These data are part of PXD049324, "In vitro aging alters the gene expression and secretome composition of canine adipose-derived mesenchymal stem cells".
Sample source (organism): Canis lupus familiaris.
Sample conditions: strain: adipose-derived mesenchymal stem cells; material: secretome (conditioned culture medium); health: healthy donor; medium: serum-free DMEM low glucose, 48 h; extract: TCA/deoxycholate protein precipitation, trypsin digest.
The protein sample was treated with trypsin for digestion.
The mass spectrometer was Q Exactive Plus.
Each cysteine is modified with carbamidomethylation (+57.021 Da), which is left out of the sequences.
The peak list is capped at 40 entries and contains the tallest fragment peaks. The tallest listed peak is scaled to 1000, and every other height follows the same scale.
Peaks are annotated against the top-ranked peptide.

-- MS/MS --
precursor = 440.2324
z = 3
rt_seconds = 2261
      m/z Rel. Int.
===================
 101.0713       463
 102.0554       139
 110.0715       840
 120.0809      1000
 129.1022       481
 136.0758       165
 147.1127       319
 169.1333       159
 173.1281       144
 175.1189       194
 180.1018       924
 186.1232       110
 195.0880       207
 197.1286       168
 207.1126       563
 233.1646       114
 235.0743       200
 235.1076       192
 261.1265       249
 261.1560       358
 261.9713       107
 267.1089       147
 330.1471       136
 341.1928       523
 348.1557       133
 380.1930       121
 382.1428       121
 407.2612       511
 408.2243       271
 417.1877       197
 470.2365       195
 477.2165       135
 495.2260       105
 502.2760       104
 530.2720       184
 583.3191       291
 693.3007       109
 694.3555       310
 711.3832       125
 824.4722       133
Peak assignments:
m/z 147.1127: y1 +K
m/z 341.1928: y3 +HG
m/z 470.2365: y4 +E
m/z 583.3191: y5 +L
m/z 711.3832: y6 +Q
m/z 261.1265: b2 +LM[Oxidation]
m/z 348.1557: b3 +S
m/z 495.2260: b4 +F
m/z 129.1022: y1-H2O
m/z 186.1232: y2-H2O
m/z 694.3555: y6-NH3
m/z 197.1286: b2-CH4SO
m/z 330.1471: b3-H2O
m/z 477.2165: b4-H2O
m/z 195.0880: internal HG
m/z 207.1126: internal SF-CO
m/z 235.0743: internal M[Oxidation]S
m/z 235.1076: internal SF
m/z 267.1089: internal EH
m/z 380.1930: internal LEH
m/z 382.1428: internal M[Oxidation]SF
m/z 101.0713: imm. Q
m/z 102.0554: imm. E
m/z 110.0715: imm. H
m/z 120.0809: imm. F
Top candidate: LM[Oxidation]SFLQLEHGK
Probability: 99%
Modified residues: oxidation on M2
Molecular formula: C59H95N15O17S
Theoretical neutral mass: 1317.6751 Da
Precursor error: +0.2 ppm
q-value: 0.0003
Precursor neutral mass: 1317.675 Da
Stretches of unproven order: L1-M2, H9-G10